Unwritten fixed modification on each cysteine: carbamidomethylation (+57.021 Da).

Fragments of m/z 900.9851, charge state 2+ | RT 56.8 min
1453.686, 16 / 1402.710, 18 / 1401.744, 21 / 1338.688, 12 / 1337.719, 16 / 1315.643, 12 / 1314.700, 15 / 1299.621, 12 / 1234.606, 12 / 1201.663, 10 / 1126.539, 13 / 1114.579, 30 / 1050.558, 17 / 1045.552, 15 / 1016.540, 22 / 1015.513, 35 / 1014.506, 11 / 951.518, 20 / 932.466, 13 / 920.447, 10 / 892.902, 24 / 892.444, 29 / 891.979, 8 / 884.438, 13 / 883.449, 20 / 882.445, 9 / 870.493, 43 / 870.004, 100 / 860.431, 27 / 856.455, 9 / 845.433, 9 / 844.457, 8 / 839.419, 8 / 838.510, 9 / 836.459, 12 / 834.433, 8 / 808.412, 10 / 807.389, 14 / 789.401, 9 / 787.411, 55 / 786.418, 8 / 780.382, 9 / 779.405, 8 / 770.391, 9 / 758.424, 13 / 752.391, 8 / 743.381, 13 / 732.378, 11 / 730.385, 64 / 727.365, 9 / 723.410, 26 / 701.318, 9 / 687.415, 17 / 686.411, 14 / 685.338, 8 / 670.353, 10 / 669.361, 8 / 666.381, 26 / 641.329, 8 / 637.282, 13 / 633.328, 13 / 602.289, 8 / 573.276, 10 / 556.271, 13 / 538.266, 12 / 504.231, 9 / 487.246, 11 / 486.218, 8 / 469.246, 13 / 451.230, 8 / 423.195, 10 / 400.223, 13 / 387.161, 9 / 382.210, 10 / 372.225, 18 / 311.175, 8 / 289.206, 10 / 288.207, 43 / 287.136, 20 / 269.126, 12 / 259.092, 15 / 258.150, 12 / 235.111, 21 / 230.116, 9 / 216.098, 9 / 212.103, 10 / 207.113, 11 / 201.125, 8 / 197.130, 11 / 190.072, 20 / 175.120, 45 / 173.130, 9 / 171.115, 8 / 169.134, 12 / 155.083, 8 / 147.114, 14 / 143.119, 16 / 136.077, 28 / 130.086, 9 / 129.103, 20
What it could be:
  SAAGLSSLVDLGPPLM(ox)EK (almost certain)
Mods: oxidation on M16 | Calculated monoisotopic mass: 1799.9339 Da | Share of listed intensity explained: 35% | Bonds covered: 11 of 17 | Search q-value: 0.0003 | Order taken from the database: S1-A3, S7-L8, D10-L11, P14-L15, M16-E17
Fragment matches:
* 129.103 = y1-H2O
* 130.086 = y1-NH3
* 147.114 = y1
* 212.103 = b3-H2O
* 230.116 = b3
* 269.126 = b4-H2O
* 287.136 = b4
* 372.225 = a5
* 382.210 = b5-H2O
* 400.223 = b5
* 423.195 = y3
* 469.246 = b6-H2O
* 487.246 = b6
* 556.271 = b7-H2O
* 633.328 = y5
* 666.381 = y6-CH4SO
* 669.361 = b8-H2O
* 723.410 = y7-CH4SO
* 730.385 = y6
* 786.418 = y15 2+
* 787.411 = y7
* 883.449 = b10-H2O
* 891.979 = prec-H2O 2+
* 892.444 = prec-NH3 2+
* 951.518 = y9-CH4SO
* 1015.513 = y9
* 1114.579 = y10
* 1314.700 = y12
* 1401.744 = y13

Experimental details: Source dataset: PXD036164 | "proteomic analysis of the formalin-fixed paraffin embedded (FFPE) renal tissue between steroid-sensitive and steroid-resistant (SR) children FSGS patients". The material is from Homo sapiens. The sample: material: kidney biopsy, formalin-fixed paraffin-embedded; clinical group: focal segmental glomerulosclerosis (children). The proteins were cleaved with trypsin. Fragmentation was carried out by HCD, with Q Exactive HF as the instrument.